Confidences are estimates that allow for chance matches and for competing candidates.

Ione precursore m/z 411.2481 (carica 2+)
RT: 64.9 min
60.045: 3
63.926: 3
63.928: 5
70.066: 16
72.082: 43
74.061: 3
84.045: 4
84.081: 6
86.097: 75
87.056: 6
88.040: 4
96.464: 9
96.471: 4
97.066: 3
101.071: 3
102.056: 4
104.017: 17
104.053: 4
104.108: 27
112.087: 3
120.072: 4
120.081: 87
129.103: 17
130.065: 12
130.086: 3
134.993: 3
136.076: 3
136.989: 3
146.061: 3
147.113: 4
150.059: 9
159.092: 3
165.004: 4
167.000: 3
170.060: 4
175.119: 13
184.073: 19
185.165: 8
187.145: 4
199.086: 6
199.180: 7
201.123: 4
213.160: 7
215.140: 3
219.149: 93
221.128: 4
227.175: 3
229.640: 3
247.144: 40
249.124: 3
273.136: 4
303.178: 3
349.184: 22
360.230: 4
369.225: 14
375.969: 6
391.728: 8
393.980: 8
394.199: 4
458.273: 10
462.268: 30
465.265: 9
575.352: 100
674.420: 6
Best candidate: FVLLSSR - 0.45 / FVLISSR - 0.45
I/L variants: identical fragment masses.
Measured neutral mass: 820.482 Da
Marked peaks (best match): 60.045: imm(S), 72.082: imm(V), 86.097: imm(L/I), 112.087: imm(R-NH3), 120.081: imm(F), 175.119: y1, 185.165: int VL-CO, 199.180: int LL-CO, 201.123: int LS, 213.160: int VL, 219.149: a2, 227.175: int LL, 247.144: b2, 349.184: y3, 360.230: b3, 462.268: y4, 575.352: y5, 674.420: y6

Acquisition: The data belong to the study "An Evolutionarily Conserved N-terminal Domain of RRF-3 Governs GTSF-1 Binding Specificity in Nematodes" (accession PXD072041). The study covers Caenorhabditis briggsae and Pristionchus pacificus. The study tests whether the nematode GTSF-1 binds the RNA-dependent RNA polymerase RRF-3, rather than PIWI, across nematode species, and maps the binding domain. Immunoprecipitation with mass spectrometry of GTSF-1 from gravid adult lysates of C. briggsae and P. pacificus was compared with rabbit IgG control pull-downs or gtsf-1 deletion animals, with 4 biological replicates. Conditions of this sample: material: whole animals (gravid adults); genotype: wild type; treatment: IgG control (rabbit IgG); time: adult; extract: immunoprecipitation. Protease for the digest: trypsin. Fragmentation by HCD; spectra measured on Q Exactive Plus.